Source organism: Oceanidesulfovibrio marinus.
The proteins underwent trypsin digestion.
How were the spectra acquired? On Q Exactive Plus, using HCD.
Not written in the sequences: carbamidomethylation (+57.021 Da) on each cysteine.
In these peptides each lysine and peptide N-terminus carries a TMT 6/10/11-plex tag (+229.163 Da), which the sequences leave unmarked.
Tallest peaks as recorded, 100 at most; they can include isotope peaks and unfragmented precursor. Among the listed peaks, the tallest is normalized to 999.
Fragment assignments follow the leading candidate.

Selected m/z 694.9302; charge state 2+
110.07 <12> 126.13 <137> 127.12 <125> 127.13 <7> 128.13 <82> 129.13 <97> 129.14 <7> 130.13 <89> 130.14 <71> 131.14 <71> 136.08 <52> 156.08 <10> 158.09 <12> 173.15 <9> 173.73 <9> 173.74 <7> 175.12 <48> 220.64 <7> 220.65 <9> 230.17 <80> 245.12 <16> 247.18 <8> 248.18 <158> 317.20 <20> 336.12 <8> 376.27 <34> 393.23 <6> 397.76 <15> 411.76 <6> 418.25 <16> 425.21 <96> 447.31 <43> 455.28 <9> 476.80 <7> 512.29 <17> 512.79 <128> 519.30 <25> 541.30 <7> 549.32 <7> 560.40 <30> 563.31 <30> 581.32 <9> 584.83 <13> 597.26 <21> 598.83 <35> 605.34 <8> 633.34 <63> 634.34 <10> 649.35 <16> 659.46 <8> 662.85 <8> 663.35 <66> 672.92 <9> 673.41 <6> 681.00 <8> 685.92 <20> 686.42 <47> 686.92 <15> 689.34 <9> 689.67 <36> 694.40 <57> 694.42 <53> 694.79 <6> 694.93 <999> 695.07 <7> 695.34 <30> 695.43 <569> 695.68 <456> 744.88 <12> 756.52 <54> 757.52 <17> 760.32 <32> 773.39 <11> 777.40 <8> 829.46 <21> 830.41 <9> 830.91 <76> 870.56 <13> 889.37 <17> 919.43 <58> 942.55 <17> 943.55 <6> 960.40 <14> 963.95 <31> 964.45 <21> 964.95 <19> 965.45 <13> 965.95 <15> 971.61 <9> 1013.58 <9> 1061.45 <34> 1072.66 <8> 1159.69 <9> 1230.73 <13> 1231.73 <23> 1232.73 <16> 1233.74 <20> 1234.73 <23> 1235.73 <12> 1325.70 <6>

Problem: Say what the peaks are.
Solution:
y(1): 376.27
y(2): 447.31
y(3): 560.40
y(4): 659.46
y(5): 756.52
y(6): 870.56
y(7): 971.61
y(8): 1072.66
b(1): 317.20
b(2): 418.25
b(3): 519.30
b(4): 633.34
b(6): 829.46
b(7): 942.55
b(8): 1013.58
a(4): 605.34
prec-H2O^2: 685.92
prec-NH3^2: 686.42
prec^2: 694.93
cleaved tag: 230.17
tag reporter: 126.13
tag reporter: 127.12
tag reporter: 127.13
tag reporter: 128.13
tag reporter: 129.13
tag reporter: 129.14
tag reporter: 130.13
tag reporter: 130.14
tag reporter: 131.14
b(4) isotope: 634.34
prec-NH3^2 isotope: 686.92
prec^2 isotope: 695.43
y(5) isotope: 757.52
b(7) isotope: 943.55

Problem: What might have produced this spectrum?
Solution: {"STTNPVIAK": "99%"}

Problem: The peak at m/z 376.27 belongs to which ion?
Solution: You are looking at y(1) at m/z 376.27, which corresponds to the last residue (K), charge 1+.